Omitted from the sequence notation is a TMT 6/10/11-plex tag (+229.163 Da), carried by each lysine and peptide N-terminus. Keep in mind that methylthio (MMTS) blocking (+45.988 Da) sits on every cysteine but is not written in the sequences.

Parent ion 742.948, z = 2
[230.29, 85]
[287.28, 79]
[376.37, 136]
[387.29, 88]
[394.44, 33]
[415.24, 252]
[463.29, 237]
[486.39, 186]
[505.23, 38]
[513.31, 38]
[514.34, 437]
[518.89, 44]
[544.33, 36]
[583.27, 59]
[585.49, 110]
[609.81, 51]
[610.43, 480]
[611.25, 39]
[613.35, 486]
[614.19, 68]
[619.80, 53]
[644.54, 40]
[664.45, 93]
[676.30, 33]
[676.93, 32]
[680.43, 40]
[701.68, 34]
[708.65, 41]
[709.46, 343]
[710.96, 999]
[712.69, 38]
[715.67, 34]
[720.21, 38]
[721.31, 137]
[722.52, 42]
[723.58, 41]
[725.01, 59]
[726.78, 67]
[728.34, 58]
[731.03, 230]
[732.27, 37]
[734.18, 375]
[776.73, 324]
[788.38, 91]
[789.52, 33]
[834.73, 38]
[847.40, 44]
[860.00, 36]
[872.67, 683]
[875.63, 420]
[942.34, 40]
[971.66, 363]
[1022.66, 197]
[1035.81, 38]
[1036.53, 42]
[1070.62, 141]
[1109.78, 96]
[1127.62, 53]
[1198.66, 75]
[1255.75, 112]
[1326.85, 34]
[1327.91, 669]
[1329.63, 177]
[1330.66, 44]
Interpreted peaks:
b1: 287.28
y1: 376.37
a2: 387.29
b2: 415.24
y2: 463.29
a3: 486.39
b3: 514.34
a4: 585.49
y3: 610.43
y3 M+1: 611.25
b4: 613.35
b4 M+1: 614.19
y4: 709.46
precursor-H2O²⁺: 734.18
b5: 776.73
y5: 872.67
b6: 875.63
y6: 971.66
b7: 1022.66
y7: 1070.62
b8: 1109.78
y8: 1198.66
Best hit: GQVVYVFSK
ID confidence: firm, 99%
Share of listed intensity explained: 59%; Source protein: Melanoma-derived growth regulatory protein (MIA, Q16674); Species: Homo sapiens; Order taken from the database: none

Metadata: The biological material was derived from Homo sapiens. Decellularised scaffolds were homogenised, lysed in SDS/TEAB, reduced, alkylated (MMTS) and trypsin-digested by FASP, then TMT-labelled and analysed by LC-MS/MS on an Orbitrap Fusion. The digestion used trypsin. These are CID spectra acquired on Orbitrap Fusion. MS2 resolution: low (0.5 m/z tolerance).